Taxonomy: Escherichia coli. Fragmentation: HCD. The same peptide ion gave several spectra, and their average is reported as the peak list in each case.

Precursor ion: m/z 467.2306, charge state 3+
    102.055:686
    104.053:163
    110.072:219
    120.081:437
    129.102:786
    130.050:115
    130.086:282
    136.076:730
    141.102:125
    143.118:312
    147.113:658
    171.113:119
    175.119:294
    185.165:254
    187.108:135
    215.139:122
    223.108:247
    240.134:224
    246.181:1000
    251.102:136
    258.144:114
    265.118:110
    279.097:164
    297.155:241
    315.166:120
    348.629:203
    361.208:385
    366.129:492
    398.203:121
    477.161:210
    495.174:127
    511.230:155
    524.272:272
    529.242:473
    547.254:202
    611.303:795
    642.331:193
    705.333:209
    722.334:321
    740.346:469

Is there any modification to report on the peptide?
No modification to report.

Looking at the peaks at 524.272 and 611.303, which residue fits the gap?
Measured gap 87.031 versus residue mass 87.032: a match to serine (S).

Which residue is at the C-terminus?
Lysine (K).

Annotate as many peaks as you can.
y(2)	246.181
y(5)	611.303
y(1)-H2O	129.102
immonium Y	136.076
a(1)	102.055
y(1)	147.113
SYD internal	366.129
b(5)-H2O	529.242
y(6)	740.346
y(3)	361.208
y(6)-H2O	722.334
GL-CO internal	143.118
y(1)-NH3	130.086
y(4)	524.272
SY-CO internal	223.108
b(2)-H2O	240.134
b(5)	547.254
b(6)-H2O	642.331
YD internal	279.097
immonium M	104.053
SY internal	251.102
ESYD internal	495.174
GL internal	171.113
b(2)	258.144

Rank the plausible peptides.
1. EKMTGLESYDVK [very strong]

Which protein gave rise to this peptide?
Protein GnsA (gnsA, P0AC92), residues 42 to 53 (other genes whose proteins hold it: 1).